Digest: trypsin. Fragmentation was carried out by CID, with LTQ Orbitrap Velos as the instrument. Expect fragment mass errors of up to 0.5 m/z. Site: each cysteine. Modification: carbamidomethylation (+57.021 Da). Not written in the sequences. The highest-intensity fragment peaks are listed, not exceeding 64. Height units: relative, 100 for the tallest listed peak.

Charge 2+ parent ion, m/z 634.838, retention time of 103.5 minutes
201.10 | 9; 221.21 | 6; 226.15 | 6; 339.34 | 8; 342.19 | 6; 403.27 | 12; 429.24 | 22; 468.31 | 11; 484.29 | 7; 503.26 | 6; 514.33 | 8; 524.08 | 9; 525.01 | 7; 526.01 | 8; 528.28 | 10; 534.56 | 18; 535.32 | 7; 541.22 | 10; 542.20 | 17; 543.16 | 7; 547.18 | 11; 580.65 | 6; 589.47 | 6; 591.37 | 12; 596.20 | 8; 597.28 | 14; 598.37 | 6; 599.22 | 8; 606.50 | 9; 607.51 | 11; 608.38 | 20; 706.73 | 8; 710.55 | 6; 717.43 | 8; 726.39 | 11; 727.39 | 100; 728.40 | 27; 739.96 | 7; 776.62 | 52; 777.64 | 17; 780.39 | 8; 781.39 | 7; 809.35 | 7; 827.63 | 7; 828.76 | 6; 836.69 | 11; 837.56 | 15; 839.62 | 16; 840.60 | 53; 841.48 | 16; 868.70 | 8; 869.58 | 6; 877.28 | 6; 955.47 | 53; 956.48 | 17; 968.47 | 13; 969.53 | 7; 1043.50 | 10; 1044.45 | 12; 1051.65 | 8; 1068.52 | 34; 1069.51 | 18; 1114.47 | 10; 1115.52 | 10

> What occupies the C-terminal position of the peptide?
K, that is, lysine.

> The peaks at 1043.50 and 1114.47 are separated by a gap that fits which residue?
Taking the difference yields 70.97, in agreement with alanine (A), residue mass 71.04.

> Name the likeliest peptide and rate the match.
AEIDLVCELAK[+8.0142] (confidence 0.99)

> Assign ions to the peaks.
y2 = 226.15; y3 = 339.34; y4 = 468.31; y6 = 727.39; y7 = 840.60; y8 = 955.47; y9 = 1068.52; y10++ = 599.22; b2 = 201.10; b4 = 429.24; b5 = 542.20; b9 = 1043.50; b10 = 1114.47; a5 = 514.33; b5 13C = 543.16; y6 13C = 728.40; y7 13C = 841.48; y8 13C = 956.48; y9 13C = 1069.51